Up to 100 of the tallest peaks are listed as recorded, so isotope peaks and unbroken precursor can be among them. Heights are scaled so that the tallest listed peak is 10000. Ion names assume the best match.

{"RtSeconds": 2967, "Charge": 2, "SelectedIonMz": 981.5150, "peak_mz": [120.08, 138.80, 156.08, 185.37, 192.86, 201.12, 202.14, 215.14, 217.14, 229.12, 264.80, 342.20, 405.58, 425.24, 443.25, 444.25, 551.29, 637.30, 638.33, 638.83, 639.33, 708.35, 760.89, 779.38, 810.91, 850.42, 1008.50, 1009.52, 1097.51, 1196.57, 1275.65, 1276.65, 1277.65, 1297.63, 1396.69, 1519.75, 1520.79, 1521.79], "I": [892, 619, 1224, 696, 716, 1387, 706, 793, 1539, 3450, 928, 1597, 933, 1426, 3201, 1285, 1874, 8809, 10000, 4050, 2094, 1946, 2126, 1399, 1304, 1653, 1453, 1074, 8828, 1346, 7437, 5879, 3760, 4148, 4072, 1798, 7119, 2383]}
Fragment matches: F immonium (120.08), y1 (156.08), a2 (201.12), internal LT (215.14), b2 (229.12), b3 (342.20), b4-18 (425.24), b4 (443.25), b4 M+1 (444.25), y7 (637.30), y15^2+ (638.33), y15^2+ M+1 (638.83), y15^2+ M+2 (639.33), y8 (708.35), y9 (779.38), y18^2+ (810.91), y10 (850.42), y12 (1008.50), y15 (1275.65), y15 M+1 (1276.65), y15 M+2 (1277.65), y17 (1519.75)
Plausible peptides: {"EVLTPFPGLGTAAAPAQGGAH": "99%"}
Formula: C88H136N24O27 | Monoisotopic mass: 1961.0007 Da | Matched intensity: 63% | Species: Homo sapiens | Order not shown by the fragments: E1-V2, P5-F6, P7-L9, G10-T11, P15-A20

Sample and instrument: Species of origin: Homo sapiens. Precursors were fragmented using HCD.